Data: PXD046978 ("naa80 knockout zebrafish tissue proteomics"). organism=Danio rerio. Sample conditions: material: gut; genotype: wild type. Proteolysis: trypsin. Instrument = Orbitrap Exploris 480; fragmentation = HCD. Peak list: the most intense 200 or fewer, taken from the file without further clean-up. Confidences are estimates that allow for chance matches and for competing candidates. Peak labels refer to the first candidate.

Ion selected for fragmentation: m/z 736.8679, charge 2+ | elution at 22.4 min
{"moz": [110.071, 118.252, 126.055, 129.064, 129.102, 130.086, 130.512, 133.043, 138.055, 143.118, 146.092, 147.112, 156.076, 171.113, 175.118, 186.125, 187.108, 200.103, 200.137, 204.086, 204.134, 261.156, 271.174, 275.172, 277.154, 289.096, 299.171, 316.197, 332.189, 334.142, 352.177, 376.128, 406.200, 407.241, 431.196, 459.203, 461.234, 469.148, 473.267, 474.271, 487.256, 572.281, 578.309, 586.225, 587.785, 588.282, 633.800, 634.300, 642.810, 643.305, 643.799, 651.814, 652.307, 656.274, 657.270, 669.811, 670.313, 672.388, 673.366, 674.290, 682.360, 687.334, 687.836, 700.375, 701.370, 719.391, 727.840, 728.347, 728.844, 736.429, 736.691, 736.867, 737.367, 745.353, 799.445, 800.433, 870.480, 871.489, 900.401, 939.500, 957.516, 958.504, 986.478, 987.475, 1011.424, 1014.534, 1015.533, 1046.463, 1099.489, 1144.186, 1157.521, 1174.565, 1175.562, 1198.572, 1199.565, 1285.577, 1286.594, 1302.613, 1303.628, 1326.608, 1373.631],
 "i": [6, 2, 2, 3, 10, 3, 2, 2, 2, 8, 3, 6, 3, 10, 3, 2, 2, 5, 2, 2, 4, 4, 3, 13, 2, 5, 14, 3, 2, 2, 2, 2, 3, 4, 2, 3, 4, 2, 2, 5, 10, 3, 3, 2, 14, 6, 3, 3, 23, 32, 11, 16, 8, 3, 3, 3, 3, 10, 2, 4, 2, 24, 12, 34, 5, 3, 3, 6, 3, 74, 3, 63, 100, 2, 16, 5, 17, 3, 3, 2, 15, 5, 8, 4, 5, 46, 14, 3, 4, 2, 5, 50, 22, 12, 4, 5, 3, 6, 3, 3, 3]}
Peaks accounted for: 147.112 [y1], 204.134 [y2], 275.172 [y3], 487.256 [y5], 700.375 [y7], 799.445 [y8], 870.480 [y9], 957.516 [y10], 1014.534 [y11], 1174.565 [y12], 587.785 [y12 2+], 1302.613 [y13], 651.814 [y13 2+], 687.334 [y14 2+], 171.113 [b2], 299.171 [b3], 459.203 [b4], 674.290 [b7], 986.478 [b10], 1198.572 [b12], 1326.608 [b14], 129.102 [y1-H2O], 130.086 [y1-NH3], 186.125 [y2-H2O], 187.108 [y2-NH3], 682.360 [y7-H2O], 939.500 [y10-H2O], 642.810 [y13-H2O 2+], 643.305 [y13-NH3 2+], 586.225 [b6-NH3], 656.274 [b7-H2O], 143.118 [a2], 271.174 [a3], 728.347 [precursor-NH3 2+], 736.867 [precursor 2+], 129.064 [int AG], 200.103 [int AQ], 289.096 [int QC[+57.0215]], 376.128 [int C[+57.0215]GSA], 133.043 [C(cam) immonium], 588.282 [y12 2+ M+1], 687.836 [y14 2+ M+1], 728.844 [precursor-NH3 2+ M+1], 737.367 [precursor 2+ M+1], 871.489 [y9 M+1], 987.475 [b10 M+1], 1015.533 [y11 M+1], 1175.562 [y12 M+1], 1199.565 [b12 M+1]
What it could be:
* VAQC[+57.0215]GSAVGRPDAGK (confidence 0.99)
Mods: carbamidomethylation on C4
Calculated mass: 1471.7202 Da
Backbone bonds with an ion: 12 of 14
Precursor neutral mass: 1471.721 Da
Specificity: one end was not made by the enzyme
Order not shown by the fragments: G9-R10, P11-D12